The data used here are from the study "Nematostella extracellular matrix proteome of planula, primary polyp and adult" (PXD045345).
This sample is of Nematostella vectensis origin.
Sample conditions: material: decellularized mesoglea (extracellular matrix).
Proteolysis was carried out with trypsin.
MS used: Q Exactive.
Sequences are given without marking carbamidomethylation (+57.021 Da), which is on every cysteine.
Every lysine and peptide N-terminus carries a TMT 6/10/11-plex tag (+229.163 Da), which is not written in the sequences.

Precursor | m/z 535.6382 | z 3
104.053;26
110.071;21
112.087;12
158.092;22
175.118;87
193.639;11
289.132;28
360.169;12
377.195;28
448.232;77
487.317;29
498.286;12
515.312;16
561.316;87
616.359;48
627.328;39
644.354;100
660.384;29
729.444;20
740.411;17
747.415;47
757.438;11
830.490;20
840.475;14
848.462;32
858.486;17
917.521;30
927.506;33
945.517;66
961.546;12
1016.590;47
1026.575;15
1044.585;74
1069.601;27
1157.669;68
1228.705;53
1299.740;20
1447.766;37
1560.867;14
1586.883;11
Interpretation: REEITSVLAAMR (high)
Molecular formula: C65[13C]4H122N19[15N]O21S | Intensity explained: 92% | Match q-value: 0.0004 | Organism: Nematostella vectensis
Annotation:
104.053;26 imm(M)
110.071;21 ?
112.087;12 imm(R-17)
158.092;22 y1-17
175.118;87 y1
193.639;11 b1^2
289.132;28 y2-17
360.169;12 y3-17
377.195;28 y3
448.232;77 y4
487.317;29 a2
498.286;12 b2-17
515.312;16 b2
561.316;87 y5
616.359;48 a3
627.328;39 b3-17
644.354;100 b3
660.384;29 y6
729.444;20 a4
740.411;17 b4-17
747.415;47 y7
757.438;11 b4
830.490;20 a5
840.475;14 b5-18
848.462;32 y8
858.486;17 b5
917.521;30 a6
927.506;33 b6-18
945.517;66 b6
961.546;12 y9
1016.590;47 a7
1026.575;15 b7-18
1044.585;74 b7
1069.601;27 ?
1157.669;68 b8
1228.705;53 b9
1299.740;20 b10
1447.766;37 ?
1560.867;14 ?
1586.883;11 ?